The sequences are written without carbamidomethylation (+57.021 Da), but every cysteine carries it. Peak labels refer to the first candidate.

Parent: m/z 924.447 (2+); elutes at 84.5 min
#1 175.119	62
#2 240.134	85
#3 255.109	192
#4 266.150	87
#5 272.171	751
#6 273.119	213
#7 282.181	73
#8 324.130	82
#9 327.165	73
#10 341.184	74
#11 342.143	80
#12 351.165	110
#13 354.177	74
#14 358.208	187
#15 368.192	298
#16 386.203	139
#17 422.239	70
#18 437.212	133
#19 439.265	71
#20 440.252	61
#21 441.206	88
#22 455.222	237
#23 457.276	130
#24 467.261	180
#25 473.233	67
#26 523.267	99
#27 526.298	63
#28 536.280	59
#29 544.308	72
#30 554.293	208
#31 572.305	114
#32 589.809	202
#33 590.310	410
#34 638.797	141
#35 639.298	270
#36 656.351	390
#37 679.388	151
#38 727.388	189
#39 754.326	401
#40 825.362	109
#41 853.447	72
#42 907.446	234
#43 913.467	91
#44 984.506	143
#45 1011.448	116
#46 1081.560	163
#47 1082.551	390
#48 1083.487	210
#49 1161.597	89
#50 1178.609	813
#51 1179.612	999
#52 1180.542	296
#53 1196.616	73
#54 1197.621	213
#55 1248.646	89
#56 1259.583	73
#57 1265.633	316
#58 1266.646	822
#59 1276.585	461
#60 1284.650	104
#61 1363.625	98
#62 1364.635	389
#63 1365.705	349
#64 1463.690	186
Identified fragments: {"175.119": "y1", "272.171": "y2", "754.326": "y6", "825.362": "y7", "1011.448": "y8", "1276.585": "y11", "638.797": "y11 2+", "1363.625": "y12", "273.119": "b4", "386.203": "b5", "572.305": "b7", "656.351": "y6-H3PO4", "727.388": "y7-H3PO4", "913.467": "y8-H3PO4", "984.506": "y9-H3PO4", "1081.560": "y10-H3PO4", "1178.609": "y11-H3PO4", "589.809": "y11-H3PO4 2+", "1265.633": "y12-H3PO4", "255.109": "b4-H2O", "368.192": "b5-H2O", "467.261": "b6-H2O", "554.293": "b7-H2O", "358.208": "a5", "544.308": "a7", "240.134": "int. APA", "266.150": "int. PPA", "523.267": "int. PPAWA", "1179.612": "y11-H3PO4 M+1"}
Call: GAGSIVSPPAWAPAFS[+79.9663]PR - 98%
PTMs: phosphorylation on S16
Chemical formula: C82H123N22O25P
Monoisotopic mass: 1846.8767 Da
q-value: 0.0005
Organism: Sordaria macrospora
Measured neutral mass: 1846.879 Da
Order not shown by the fragments: G1-S4, P8-A10, P13-S16

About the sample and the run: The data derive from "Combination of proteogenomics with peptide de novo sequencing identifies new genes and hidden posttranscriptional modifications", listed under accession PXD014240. Sample source (organism): Sordaria macrospora. Conditions of this sample: strain: R19027 (wild type); genotype: wild type; genome: PRJNA391581; material: mycelium; time: 7 days; medium: BMM liquid medium; method: trypsin digestion, pH 8. Peptides were generated by digestion with trypsin.